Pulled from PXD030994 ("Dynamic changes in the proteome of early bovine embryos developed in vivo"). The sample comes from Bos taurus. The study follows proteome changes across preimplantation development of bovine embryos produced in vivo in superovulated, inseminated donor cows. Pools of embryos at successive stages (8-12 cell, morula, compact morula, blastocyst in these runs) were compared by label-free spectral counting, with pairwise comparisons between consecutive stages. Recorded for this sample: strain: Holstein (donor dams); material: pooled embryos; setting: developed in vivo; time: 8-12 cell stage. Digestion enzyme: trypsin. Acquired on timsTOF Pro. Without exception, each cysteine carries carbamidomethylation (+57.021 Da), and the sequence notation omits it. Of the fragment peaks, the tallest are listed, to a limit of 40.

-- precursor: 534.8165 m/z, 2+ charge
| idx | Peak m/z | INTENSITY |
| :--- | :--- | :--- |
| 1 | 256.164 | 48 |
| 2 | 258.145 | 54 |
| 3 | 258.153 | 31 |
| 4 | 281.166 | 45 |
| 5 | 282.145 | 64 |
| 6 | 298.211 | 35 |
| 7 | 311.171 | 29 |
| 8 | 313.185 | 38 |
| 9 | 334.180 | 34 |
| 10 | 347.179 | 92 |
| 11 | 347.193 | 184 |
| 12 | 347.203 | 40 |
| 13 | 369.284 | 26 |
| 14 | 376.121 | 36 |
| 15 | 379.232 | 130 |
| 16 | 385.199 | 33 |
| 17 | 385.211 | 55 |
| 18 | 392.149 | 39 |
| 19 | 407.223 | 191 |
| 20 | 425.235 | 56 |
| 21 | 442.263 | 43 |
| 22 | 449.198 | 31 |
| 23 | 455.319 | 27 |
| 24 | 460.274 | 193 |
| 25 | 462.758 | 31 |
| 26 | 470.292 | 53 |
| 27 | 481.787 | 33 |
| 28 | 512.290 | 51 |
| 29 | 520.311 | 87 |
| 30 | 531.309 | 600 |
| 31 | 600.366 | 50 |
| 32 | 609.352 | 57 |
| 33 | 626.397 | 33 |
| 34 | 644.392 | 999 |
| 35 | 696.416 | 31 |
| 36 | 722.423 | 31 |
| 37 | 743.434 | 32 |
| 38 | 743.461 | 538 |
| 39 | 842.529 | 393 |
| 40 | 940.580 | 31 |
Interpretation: EPVVLALAEK 99%
Formula: C49H85N11O15
Calculated monoisotopic mass: 1067.6227 Da
Precursor error: -3.9 ppm
Matched intensity: 77%
Bonds covered: 7 of 9
Protein's organism: Bos taurus
Observed mass: 1067.618 Da
Fragment matches:
347.193 → y3+ +AEK
460.274 → y4+ +L
531.309 → y5+ +A
644.392 → y6+ +L
743.461 → y7+ +V
842.529 → y8+ +V
470.292 → y9++ +P
425.235 → b4+
609.352 → b6+ +LA
258.145 → y2-H2O+
442.263 → y4-H2O+
407.223 → b4-H2O+
520.311 → b5-H2O+
256.164 → internal ALA
298.211 → internal LAL